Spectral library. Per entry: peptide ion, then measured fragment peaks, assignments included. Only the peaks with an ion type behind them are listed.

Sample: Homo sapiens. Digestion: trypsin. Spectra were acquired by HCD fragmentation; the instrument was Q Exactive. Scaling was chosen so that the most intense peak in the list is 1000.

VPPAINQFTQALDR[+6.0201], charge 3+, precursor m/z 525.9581
* (101.071 177) [Imm-Q]
* (120.081 1000) [Imm-F]
* (141.103 93) [int PA-CO]
* (157.134 54) [int AI-CO]
* (169.098 225) [int PA]
* (169.134 313) [a2]
* (181.139 376) [y1]
* (185.129 36) [int AI]
* (197.129 254) [b2]
* (230.113 73) [int TQ]
* (243.109 54) [int NQ]
* (266.150 68) [int PPA]
* (279.140 50) [y2-NH3]
* (282.182 38) [int PAI]
* (295.672 76) [y5-H2O²⁺]
* (296.167 96) [y2]
* (365.220 122) [b4]
* (379.236 136) [int PPAI]
* (409.251 159) [y3]
* (478.305 141) [b5]
* (480.287 432) [y4]
* (564.350 42) [a6]
* (591.322 112) [y5-NH3]
* (592.342 117) [b6]
* (608.347 385) [y5]
* (621.336 94) [int PPAINQ]
* (681.861 60) [y12-NH3²⁺]
* (709.393 549) [y6]
* (720.404 262) [b7]
* (856.465 154) [y7]
* (984.523 34) [y8]
* (1080.547 34) [y9-H2O]
Confidence: 99%

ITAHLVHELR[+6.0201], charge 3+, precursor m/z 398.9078
* (110.072 1000) [Imm-H]
* (145.098 152) [int TA-CO]
* (173.093 36) [int TA]
* (181.109 84) [int AH-CO]
* (181.140 263) [y1]
* (187.145 320) [a2]
* (197.130 83) [b2-H2O]
* (209.104 427) [int AH]
* (215.140 107) [b2]
* (223.157 179) [int HL-CO]
* (237.135 55) [int VH]
* (251.151 234) [int HL]
* (267.110 50) [int HE]
* (280.667 175) [y4²⁺]
* (292.141 87) [int TAH-H2O]
* (294.224 421) [y2]
* (303.851 78) [y7³⁺]
* (310.152 464) [int TAH]
* (322.188 159) [int AHL]
* (350.221 78) [int HLV]
* (361.212 57) [y9³⁺]
* (386.742 51) [y6²⁺]
* (395.244 73) [a4]
* (421.257 37) [int AHLV]
* (423.233 93) [b4]
* (423.270 110) [y3]
* (455.274 718) [y7²⁺]
* (479.263 44) [int LVHE]
* (490.792 194) [y8²⁺]
* (541.316 331) [y9²⁺]
* (543.300 48) [y4-NH3]
* (560.326 546) [y4]
* (659.395 923) [y5]
* (755.447 38) [y6-NH3]
* (772.479 883) [y6]
* (909.537 89) [y7]
Confidence: 99%

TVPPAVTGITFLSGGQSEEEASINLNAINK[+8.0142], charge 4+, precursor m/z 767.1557
* (101.072 145) [Imm-Q]
* (102.056 132) [Imm-E]
* (120.081 1000) [Imm-F]
* (137.117 151) [y1-H2O]
* (155.128 115) [y1]
* (173.129 944) [a2]
* (186.089 99) [int GQ]
* (201.124 518) [b2]
* (217.084 59) [int SE]
* (228.135 117) [int IN]
* (243.110 68) [int GGQ]
* (252.145 65) [y2-NH3]
* (259.093 137) [int EE]
* (269.171 400) [y2]
* (299.173 81) [int LNA]
* (330.142 170) [int SGGQ]
* (346.126 81) [int SEE]
* (365.219 248) [int VPPA]
* (369.215 89) [int PAVT]
* (382.255 199) [y3]
* (413.218 115) [int NLNA]
* (453.293 188) [y4]
* (466.267 87) [b5]
* (523.290 103) [int PPAVTG]
* (567.337 294) [y5]
* (680.422 211) [y6]
* (777.433 78) [y7-NH3]
* (794.465 601) [y7]
* (907.546 176) [y8]
* (994.581 416) [y9]
* (1065.615 254) [y10]
* (1194.664 159) [y11]
* (1323.690 129) [y12]
Confidence: 99%

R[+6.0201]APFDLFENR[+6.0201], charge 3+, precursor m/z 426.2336
* (102.056 14) [Imm-E]
* (120.081 695) [Imm-F]
* (163.129 30) [y1-H2O]
* (164.113 33) [y1-NH3]
* (166.114 42) [b3²⁺]
* (181.140 134) [y1]
* (206.171 28) [a2]
* (217.139 39) [b2-NH3]
* (233.166 55) [int LF-CO]
* (234.167 254) [b2]
* (249.124 42) [int FE-CO]
* (261.161 12) [int LF]
* (277.119 32) [int FE]
* (278.156 84) [y2-NH3]
* (286.151 41) [y4²⁺]
* (295.183 286) [y2]
* (297.162 11) [b5²⁺]
* (331.220 54) [b3]
* (360.157 39) [int PFD]
* (406.215 67) [y3-H2O]
* (407.199 39) [y3-NH3]
* (424.226 423) [y3]
* (450.294 79) [a4]
* (478.289 167) [b4]
* (553.283 16) [y4-H2O]
* (554.268 28) [y4-NH3]
* (571.295 550) [y4]
* (576.290 46) [b5-NH3]
* (593.315 1000) [b5]
* (684.379 99) [y5]
* (706.400 152) [b6]
* (799.406 36) [y6]
Confidence: 99%

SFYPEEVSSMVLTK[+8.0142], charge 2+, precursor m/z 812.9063
* (120.081 65) [Imm-F]
* (136.076 1000) [Imm-Y]
* (137.117 51) [y1-H2O]
* (155.128 81) [y1]
* (199.108 155) [int PE-CO]
* (207.113 629) [a2]
* (227.103 274) [int PE]
* (233.129 37) [int YP-CO]
* (235.108 530) [b2]
* (238.165 24) [y2-H2O]
* (256.175 134) [y2]
* (259.092 18) [int EE]
* (261.124 38) [int YP]
* (306.112 15) [int SSM]
* (356.146 252) [int PEE]
* (369.260 119) [y3]
* (380.161 19) [b3-H2O]
* (390.168 28) [int YPE]
* (398.173 59) [b3]
* (405.181 40) [int VSSM]
* (455.215 150) [int PEEV]
* (468.329 78) [y4]
* (519.208 24) [int YPEE]
* (542.246 45) [int PEEVS]
* (599.371 37) [y5]
* (605.318 76) [y11-H2O²⁺]
* (614.324 536) [y11²⁺]
* (629.281 25) [int PEEVSS]
* (686.402 76) [y6]
* (695.856 169) [y12²⁺]
* (755.429 15) [y7-H2O]
* (773.434 282) [y7]
* (872.503 178) [y8]
* (983.538 25) [y9-H2O]
* (1001.546 251) [y9]
* (1112.576 27) [y10-H2O]
* (1130.589 189) [y10]
* (1209.629 29) [y11-H2O]
* (1227.642 618) [y11]
* (1390.706 49) [y12]
Confidence: 99%